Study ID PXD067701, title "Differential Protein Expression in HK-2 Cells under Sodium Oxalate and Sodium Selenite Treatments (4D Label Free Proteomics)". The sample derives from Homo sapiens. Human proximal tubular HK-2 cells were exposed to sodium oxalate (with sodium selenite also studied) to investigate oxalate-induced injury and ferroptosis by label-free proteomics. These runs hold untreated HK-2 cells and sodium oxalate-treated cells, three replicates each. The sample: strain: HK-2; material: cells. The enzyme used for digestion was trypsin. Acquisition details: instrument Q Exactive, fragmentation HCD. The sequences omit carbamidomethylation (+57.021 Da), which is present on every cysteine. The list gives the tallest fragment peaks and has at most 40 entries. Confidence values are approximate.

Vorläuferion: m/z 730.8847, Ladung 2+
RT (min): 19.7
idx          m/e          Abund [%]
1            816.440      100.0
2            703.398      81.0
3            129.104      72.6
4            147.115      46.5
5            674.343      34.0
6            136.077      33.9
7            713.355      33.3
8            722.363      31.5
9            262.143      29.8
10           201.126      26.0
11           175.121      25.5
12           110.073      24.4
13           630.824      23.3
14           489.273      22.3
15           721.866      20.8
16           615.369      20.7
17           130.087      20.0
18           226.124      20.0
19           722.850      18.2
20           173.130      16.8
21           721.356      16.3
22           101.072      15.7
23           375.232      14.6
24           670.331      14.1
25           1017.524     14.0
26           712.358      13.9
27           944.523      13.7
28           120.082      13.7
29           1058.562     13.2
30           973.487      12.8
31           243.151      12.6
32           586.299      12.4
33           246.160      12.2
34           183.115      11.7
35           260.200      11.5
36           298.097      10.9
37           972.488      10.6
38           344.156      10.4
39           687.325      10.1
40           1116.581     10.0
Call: LSSDNKPMVNLDK
How sure: 0.99
Calculated monoisotopic mass: 1459.7341 Da | Precursor error: +14.2 ppm | Explained intensity: 51% | Backbone bonds with an ion: 7 of 12 | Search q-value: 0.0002 | Source protein: SAP domain-containing ribonucleoprotein (SARNP, P82979) | Organism: Homo sapiens
Marked peaks: y(7) at 816.440; y(1)-H2O at 129.104; y(1) at 147.115; y(12) 2+ at 674.343; precursor-NH3 2+ at 722.363; y(2) at 262.143; b(2) at 201.126; y(11) 2+ at 630.824; y(4) at 489.273; y(1)-NH3 at 130.087; a(2) at 173.130; y(3) at 375.232; internal-PMVNLD at 670.331; b(9) M+1 at 973.487; b(2)-H2O at 183.115; b(9) at 972.488